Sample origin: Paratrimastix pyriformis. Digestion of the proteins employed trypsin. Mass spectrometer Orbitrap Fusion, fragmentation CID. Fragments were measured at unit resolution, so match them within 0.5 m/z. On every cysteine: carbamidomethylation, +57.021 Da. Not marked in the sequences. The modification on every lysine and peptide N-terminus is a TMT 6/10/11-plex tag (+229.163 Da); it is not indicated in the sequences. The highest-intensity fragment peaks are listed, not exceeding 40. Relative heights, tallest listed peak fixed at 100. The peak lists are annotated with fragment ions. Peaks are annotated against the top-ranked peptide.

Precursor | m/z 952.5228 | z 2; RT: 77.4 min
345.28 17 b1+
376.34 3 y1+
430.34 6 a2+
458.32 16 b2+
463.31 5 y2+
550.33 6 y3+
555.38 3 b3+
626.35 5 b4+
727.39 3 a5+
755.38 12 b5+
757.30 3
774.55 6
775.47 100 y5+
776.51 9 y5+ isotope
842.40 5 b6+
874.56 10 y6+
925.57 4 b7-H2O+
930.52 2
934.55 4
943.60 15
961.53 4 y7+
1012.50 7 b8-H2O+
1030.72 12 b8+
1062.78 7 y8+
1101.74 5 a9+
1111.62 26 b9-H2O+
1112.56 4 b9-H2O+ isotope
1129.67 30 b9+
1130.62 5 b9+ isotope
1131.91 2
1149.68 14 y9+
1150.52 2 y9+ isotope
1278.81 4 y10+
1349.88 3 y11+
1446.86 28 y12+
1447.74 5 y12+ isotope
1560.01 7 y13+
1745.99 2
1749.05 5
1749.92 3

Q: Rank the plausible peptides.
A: {"DLPAESTSVPQSSK": "high, 99%"}

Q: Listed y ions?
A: y1, y2, y3, y5, y6, y7, y8, y9, y10, y11, y12 and y13.